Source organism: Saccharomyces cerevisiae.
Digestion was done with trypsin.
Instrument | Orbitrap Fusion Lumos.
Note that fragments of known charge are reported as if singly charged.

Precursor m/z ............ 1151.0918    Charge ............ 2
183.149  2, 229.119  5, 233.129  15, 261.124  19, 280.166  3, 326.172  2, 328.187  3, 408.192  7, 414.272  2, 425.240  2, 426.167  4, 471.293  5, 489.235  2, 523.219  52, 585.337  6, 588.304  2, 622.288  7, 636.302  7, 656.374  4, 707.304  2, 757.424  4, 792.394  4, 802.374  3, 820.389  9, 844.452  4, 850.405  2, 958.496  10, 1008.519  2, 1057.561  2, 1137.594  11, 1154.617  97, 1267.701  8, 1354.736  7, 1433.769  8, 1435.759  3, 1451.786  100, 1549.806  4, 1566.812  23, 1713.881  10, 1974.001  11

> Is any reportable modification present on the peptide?
None to report.

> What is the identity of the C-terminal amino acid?
K, that is, lysine.

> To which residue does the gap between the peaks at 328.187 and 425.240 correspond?
The residue mass of proline (P) is 97.053, which matches the gap of 97.053.

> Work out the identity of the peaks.
229.12 b2, 233.13 internal PY-CO, 261.12 internal PY, 328.19 b3, 408.19 internal PYF, 414.27 y4, 425.24 b4, 426.17 internal YFD, 471.29 y5, 523.22 internal PYFD, 585.34 y6, 588.30 b5, 656.37 y7, 707.30 internal PYFDPS, 757.42 y8, 844.45 y9, 850.41 b7, 958.50 y10, 1057.56 y11, 1137.59 y12-NH3, 1154.62 y12, 1267.70 y13, 1354.74 y14, 1433.77 y15-H2O, 1451.79 y15, 1566.81 y16, 1713.88 y17, 1974.00 y19

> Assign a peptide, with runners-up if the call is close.
IDVPYFDPSLPVNSTANGGPIK
Certainty: confident, 99%

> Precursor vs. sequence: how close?
The error is +0.1 ppm, given a calculated m/z of 1151.0917.